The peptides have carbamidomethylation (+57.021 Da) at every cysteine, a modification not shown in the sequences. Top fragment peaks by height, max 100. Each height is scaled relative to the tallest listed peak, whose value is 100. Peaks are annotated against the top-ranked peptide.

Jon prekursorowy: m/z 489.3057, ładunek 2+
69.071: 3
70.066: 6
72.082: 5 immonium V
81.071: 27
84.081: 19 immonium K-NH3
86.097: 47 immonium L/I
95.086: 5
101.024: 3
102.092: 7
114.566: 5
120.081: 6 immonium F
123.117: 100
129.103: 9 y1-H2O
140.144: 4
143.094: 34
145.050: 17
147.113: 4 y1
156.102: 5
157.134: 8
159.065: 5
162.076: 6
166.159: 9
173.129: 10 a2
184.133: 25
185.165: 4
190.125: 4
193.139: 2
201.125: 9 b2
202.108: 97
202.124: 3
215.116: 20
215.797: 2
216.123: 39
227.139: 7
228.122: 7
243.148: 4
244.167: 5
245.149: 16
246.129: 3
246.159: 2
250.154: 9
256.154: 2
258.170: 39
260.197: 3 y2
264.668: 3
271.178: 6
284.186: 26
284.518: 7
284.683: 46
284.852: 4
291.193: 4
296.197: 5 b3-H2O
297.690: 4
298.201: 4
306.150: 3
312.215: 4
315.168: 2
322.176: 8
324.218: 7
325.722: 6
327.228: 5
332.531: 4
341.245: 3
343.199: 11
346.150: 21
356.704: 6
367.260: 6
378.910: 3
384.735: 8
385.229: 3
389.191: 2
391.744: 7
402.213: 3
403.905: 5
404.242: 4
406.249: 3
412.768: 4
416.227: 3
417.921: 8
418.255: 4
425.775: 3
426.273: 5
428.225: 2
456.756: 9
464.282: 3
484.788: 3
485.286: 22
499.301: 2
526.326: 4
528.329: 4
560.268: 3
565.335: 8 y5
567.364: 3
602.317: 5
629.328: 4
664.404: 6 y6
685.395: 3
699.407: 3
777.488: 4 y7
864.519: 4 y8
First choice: LSLVTGFLK (90%)
Modifications: none; Calculated monoisotopic mass: 976.5957 Da; Intensity explained: 14%; Bond coverage: 6 of 8; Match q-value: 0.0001; Organism: Ectocarpus siliculosus; Stretches of unproven order: T5-F7

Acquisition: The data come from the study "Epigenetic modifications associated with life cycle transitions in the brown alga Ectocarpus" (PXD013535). Derived from Ectocarpus siliculosus. The sample: strain: Ec32; material: histones from isolated nuclei; extract: acid-extracted histones, SDS-PAGE gel band, protease digest. Digestion was done with trypsin. MS/MS on Q Exactive HF-X, fragmentation by HCD.